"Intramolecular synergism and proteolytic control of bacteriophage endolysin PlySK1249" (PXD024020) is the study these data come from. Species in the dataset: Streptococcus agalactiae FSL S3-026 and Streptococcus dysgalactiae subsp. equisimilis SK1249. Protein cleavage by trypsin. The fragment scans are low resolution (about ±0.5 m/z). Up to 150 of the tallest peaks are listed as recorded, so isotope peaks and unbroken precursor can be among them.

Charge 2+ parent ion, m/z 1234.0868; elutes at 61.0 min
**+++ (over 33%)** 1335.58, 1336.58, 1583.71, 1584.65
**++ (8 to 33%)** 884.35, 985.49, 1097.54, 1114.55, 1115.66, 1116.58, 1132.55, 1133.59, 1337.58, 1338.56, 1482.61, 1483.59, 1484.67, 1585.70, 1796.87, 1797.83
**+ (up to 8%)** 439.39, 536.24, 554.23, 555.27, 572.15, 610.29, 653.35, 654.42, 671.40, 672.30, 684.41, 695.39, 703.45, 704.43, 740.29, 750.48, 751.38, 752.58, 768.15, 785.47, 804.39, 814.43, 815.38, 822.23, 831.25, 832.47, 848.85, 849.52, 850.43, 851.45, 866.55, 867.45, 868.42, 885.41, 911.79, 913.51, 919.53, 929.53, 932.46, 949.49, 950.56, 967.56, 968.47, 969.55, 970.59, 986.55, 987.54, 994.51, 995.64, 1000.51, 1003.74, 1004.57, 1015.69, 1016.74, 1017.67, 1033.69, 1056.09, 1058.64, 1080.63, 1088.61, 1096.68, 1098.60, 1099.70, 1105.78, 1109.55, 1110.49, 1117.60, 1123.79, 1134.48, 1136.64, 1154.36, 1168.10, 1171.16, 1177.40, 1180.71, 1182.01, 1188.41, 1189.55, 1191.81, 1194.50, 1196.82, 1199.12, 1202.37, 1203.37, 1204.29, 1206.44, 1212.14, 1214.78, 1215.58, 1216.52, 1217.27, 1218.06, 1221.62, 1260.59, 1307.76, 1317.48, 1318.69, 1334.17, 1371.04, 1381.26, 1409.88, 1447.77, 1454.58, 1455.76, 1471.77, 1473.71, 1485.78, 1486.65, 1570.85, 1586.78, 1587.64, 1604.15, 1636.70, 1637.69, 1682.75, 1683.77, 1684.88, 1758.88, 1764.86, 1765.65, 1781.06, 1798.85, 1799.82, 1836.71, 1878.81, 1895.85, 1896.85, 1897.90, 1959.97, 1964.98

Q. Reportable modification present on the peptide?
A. No.

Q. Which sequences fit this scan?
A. AGQTVDVNVTFPEDYQAEDLAGK
Confidence: 0.99
Could also be: none

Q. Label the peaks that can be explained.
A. 653.35 is b7-18, 671.40 is b7, 672.30 is b7 iso1, 703.45 is y7, 704.43 is y7 iso1, 785.47 is b8, 814.43 is y8-17, 815.38 is y8-17 iso1, 866.55 is b9-18, 867.45 is b9-17, 868.42 is b9-17 iso1, 884.35 is b9, 885.41 is b9 iso1, 967.56 is b10-18, 968.47 is b10-17, 969.55 is b10-17 iso1, 985.49 is b10, 986.55 is b10 iso1, 994.51 is y9, 995.64 is y9 iso1, 1109.55 is y10, 1110.49 is y10 iso1, 1114.55 is b11-18, 1115.66 is b11-18 iso1, 1132.55 is b11, 1133.59 is b11 iso1, 1335.58 is y12, 1336.58 is y12 iso1, 1473.71 is b14, 1482.61 is y13, 1483.59 is y13 iso1, 1583.71 is y14, 1584.65 is y14 iso1, 1682.75 is y15, 1683.77 is y15 iso1, 1796.87 is y16, 1797.83 is y16 iso1, 1895.85 is y17, 1896.85 is y17 iso1

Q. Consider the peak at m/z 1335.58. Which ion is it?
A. mz=1335.58; ion=y12; description=the last 12 residues (PEDYQAEDLAGK), charge 1+

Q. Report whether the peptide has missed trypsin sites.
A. No missed cleavages.

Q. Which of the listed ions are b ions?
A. b7, b8, b9, b10, b11 and b14.